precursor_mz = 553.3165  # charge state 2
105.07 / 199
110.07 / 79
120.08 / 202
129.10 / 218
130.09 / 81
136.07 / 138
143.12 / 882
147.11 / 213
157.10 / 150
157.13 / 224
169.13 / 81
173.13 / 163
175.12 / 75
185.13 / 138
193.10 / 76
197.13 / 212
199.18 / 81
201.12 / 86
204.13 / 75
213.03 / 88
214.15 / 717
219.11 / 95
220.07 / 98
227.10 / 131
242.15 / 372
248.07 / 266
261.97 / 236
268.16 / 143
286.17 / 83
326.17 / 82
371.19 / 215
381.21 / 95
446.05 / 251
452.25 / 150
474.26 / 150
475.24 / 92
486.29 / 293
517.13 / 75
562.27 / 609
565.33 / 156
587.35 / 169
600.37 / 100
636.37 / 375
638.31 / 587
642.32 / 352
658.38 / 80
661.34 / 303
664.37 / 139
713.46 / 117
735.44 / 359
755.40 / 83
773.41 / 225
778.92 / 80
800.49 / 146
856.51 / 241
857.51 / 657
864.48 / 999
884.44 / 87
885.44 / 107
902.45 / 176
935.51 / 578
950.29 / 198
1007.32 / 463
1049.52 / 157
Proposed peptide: (cam)-LAEVALAYAK
Match confidence: 80%
Observed mass: 1104.618 Da
Identified fragments:
105.07 / 199 (none)
110.07 / 79 (none)
120.08 / 202 (none)
129.10 / 218 (y1-H2O)
130.09 / 81 (y1-NH3)
136.07 / 138 (immonium Y)
143.12 / 882 (a1)
147.11 / 213 (y1)
157.10 / 150 (none)
157.13 / 224 (none)
169.13 / 81 (none)
173.13 / 163 (none)
175.12 / 75 (none)
185.13 / 138 (none)
193.10 / 76 (none)
197.13 / 212 (none)
199.18 / 81 (none)
201.12 / 86 (y2-NH3)
204.13 / 75 (none)
213.03 / 88 (none)
214.15 / 717 (a2)
219.11 / 95 (none)
220.07 / 98 (none)
227.10 / 131 (none)
242.15 / 372 (b2)
248.07 / 266 (none)
261.97 / 236 (none)
268.16 / 143 (none)
286.17 / 83 (none)
326.17 / 82 (none)
371.19 / 215 (b3)
381.21 / 95 (y3)
446.05 / 251 (none)
452.25 / 150 (y4)
474.26 / 150 (none)
475.24 / 92 (none)
486.29 / 293 (none)
517.13 / 75 (none)
562.27 / 609 (none)
565.33 / 156 (y5)
587.35 / 169 (none)
600.37 / 100 (none)
636.37 / 375 (y6)
638.31 / 587 (none)
642.32 / 352 (none)
658.38 / 80 (none)
661.34 / 303 (none)
664.37 / 139 (none)
713.46 / 117 (none)
735.44 / 359 (y7)
755.40 / 83 (none)
773.41 / 225 (none)
778.92 / 80 (none)
800.49 / 146 (none)
856.51 / 241 (none)
857.51 / 657 (none)
864.48 / 999 (y8)
884.44 / 87 (none)
885.44 / 107 (none)
902.45 / 176 (none)
935.51 / 578 (y9)
950.29 / 198 (none)
1007.32 / 463 (none)
1049.52 / 157 (none)

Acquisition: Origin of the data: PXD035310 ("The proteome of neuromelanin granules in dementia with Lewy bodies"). The sample under study is from Homo sapiens. The sample was digested using trypsin. Spectra from Orbitrap Fusion Lumos, fragmentation method HCD.